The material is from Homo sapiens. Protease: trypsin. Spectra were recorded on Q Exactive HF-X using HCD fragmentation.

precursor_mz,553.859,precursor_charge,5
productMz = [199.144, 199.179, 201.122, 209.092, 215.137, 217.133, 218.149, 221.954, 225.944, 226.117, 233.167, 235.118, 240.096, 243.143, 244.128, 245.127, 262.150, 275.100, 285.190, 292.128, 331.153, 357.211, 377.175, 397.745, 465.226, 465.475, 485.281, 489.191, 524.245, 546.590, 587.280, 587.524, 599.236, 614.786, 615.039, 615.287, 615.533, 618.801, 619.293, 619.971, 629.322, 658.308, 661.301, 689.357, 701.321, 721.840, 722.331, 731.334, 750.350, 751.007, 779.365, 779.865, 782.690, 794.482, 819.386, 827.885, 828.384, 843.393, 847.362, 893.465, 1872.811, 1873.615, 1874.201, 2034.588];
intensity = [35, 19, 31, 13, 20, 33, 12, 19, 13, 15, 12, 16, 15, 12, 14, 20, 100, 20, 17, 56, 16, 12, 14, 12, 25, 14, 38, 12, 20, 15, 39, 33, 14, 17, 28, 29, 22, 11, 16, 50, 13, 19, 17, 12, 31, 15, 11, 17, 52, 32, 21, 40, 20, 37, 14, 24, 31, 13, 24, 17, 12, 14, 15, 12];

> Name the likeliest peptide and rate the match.
YQQPFEDFRISQEHLADHFDSR (prob. 99%)

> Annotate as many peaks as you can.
[(262.150, "y2"), (377.175, "y3"), (524.245, "y4"), (661.301, "y5"), (331.153, "y5 2+"), (847.362, "y7"), (619.971, "y15 3+"), (658.308, "y16 3+"), (701.321, "y17 3+"), (750.350, "y18 3+"), (782.690, "y19 3+"), (292.128, "b2"), (245.127, "y2-NH3"), (275.100, "b2-NH3"), (485.281, "int. RISQ"), (489.191, "int. PFED")]